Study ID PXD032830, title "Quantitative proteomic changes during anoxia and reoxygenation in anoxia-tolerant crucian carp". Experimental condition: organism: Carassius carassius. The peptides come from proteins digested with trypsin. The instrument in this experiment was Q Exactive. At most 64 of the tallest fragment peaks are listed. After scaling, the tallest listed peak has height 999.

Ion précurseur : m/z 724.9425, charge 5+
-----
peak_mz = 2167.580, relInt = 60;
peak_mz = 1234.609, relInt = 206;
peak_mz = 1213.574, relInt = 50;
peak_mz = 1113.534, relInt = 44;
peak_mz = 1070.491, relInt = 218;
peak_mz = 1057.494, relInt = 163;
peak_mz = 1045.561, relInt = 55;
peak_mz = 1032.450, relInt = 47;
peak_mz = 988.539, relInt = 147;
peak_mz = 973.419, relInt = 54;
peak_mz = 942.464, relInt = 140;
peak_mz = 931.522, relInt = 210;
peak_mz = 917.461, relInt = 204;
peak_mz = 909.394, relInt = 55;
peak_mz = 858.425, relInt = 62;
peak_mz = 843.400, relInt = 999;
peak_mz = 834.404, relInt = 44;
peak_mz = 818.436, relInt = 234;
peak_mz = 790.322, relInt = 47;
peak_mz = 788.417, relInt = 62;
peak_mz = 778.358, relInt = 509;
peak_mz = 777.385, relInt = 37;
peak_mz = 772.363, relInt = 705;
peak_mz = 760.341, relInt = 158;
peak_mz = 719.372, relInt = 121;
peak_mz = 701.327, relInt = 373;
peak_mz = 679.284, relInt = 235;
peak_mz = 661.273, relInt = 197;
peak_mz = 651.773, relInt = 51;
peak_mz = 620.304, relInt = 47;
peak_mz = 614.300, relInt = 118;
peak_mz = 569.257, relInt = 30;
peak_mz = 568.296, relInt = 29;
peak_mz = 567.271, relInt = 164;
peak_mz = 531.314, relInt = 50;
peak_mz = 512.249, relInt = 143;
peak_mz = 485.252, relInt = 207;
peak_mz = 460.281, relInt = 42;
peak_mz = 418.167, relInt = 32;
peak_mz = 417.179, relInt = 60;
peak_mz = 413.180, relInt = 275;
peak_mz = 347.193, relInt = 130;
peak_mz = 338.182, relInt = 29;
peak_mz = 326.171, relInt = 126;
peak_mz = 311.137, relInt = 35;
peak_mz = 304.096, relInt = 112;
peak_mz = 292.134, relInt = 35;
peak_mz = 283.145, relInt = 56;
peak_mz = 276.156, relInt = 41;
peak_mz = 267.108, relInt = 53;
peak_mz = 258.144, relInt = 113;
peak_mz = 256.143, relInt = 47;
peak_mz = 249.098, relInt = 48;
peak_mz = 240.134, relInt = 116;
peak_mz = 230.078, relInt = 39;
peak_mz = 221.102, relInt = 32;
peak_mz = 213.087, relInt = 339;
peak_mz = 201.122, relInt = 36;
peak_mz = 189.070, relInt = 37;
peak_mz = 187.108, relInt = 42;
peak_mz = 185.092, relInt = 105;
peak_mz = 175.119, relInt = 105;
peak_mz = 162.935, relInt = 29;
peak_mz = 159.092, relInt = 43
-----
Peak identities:
y2 +EK 276.16
y3 +A 347.19
y4 +L 460.28
y5 +A 531.31
y7 +EQ 788.42
y8 +E 917.46
y9 +K 1045.56
b2 +EH 267.11
b5 +PWE 679.28
b6 +V 778.36
b7 +M 909.39
y2-H2O 258.14
b2-H2O 249.10
b5-H2O 661.27
b6-H2O 760.34
internal PDL 326.17
internal PWE 413.18
internal PWEV 512.25
immonium W 159.09
Proposed sequence: EHPWEVMPDLYFYRDPEEIEKEEQALAEK, good, 90%
PTMs: none; Calculated monoisotopic mass: 3619.6817 Da; Precursor error: -1.5 ppm; Matched intensity: 30%; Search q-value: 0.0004; Neutral mass: 3619.676 Da